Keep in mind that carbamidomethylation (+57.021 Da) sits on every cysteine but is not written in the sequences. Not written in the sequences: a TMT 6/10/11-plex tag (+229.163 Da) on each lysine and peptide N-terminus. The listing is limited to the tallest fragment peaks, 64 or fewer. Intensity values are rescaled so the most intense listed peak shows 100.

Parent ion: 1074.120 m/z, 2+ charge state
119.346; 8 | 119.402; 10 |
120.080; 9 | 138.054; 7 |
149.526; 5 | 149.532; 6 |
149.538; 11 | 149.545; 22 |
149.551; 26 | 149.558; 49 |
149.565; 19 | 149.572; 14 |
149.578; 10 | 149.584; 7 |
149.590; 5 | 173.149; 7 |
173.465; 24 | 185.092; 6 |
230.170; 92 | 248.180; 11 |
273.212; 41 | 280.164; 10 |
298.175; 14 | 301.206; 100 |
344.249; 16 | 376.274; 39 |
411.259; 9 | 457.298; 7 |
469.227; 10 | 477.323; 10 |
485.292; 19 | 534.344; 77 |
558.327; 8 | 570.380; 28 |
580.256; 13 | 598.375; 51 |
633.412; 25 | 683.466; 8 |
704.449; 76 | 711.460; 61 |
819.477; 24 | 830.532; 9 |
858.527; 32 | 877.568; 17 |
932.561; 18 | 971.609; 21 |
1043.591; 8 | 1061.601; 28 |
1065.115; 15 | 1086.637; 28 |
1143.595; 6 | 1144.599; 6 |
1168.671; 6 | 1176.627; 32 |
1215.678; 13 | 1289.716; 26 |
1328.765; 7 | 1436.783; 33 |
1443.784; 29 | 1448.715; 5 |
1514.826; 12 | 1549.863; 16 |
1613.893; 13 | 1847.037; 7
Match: APSIIFIDELDAVGTK
Posterior probability: 99%
Modified residues: only the fixed ones
Elemental formula: C93[13C]8H165N19[15N]2O29
Monoisotopic mass: 2146.2291 Da
Matched intensity: 77%
From protein: 26S proteasome regulatory subunit 6A (CTHT_0034780, G0S6F9)
Protein positions: 296-311
Neutral mass: 2146.225 Da
Order not shown by the fragments: P2-S3
Peak assignments:
119.346; 8 (unassigned) | 119.402; 10 (unassigned) |
120.080; 9 (imm F) | 138.054; 7 (unassigned) |
149.526; 5 (unassigned) | 149.532; 6 (unassigned) |
149.538; 11 (unassigned) | 149.545; 22 (unassigned) |
149.551; 26 (unassigned) | 149.558; 49 (unassigned) |
149.565; 19 (unassigned) | 149.572; 14 (unassigned) |
149.578; 10 (unassigned) | 149.584; 7 (unassigned) |
149.590; 5 (unassigned) | 173.149; 7 (unassigned) |
173.465; 24 (unassigned) | 185.092; 6 (internal PS) |
230.170; 92 (whole tag) | 248.180; 11 (unassigned) |
273.212; 41 (a1+) | 280.164; 10 (internal PSI-H2O) |
298.175; 14 (internal PSI) | 301.206; 100 (b1+) |
344.249; 16 (unassigned) | 376.274; 39 (y1+) |
411.259; 9 (internal PSII) | 457.298; 7 (a3+) |
469.227; 10 (unassigned) | 477.323; 10 (y2+) |
485.292; 19 (b3+) | 534.344; 77 (y3+) |
558.327; 8 (internal PSIIF) | 570.380; 28 (a4+) |
580.256; 13 (unassigned) | 598.375; 51 (b4+) |
633.412; 25 (y4+) | 683.466; 8 (a5+) |
704.449; 76 (y5+) | 711.460; 61 (b5+) |
819.477; 24 (y6+) | 830.532; 9 (a6+) |
858.527; 32 (b6+) | 877.568; 17 (unassigned) |
932.561; 18 (y7+) | 971.609; 21 (b7+) |
1043.591; 8 (y8-H2O+) | 1061.601; 28 (y8+) |
1065.115; 15 (precursor-H2O++) | 1086.637; 28 (b8+) |
1143.595; 6 (unassigned) | 1144.599; 6 (unassigned) |
1168.671; 6 (unassigned) | 1176.627; 32 (y9+) |
1215.678; 13 (b9+) | 1289.716; 26 (y10+) |
1328.765; 7 (b10+) | 1436.783; 33 (y11+) |
1443.784; 29 (b11+) | 1448.715; 5 (unassigned) |
1514.826; 12 (b12+) | 1549.863; 16 (y12+) |
1613.893; 13 (b13+) | 1847.037; 7 (y15+)

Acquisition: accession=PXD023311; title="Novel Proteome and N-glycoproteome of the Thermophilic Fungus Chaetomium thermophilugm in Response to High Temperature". The sample material stems from Thermochaetoides thermophila. Sample details: strain: CGMCC 3.17990; material: mycelium; medium: CCM medium; time: 3 days growth; temperature: 30, 50 and 55 °C mixed in one TMT set; fraction: 2. Digested with trypsin. Spectra were recorded on Q Exactive Plus using HCD fragmentation.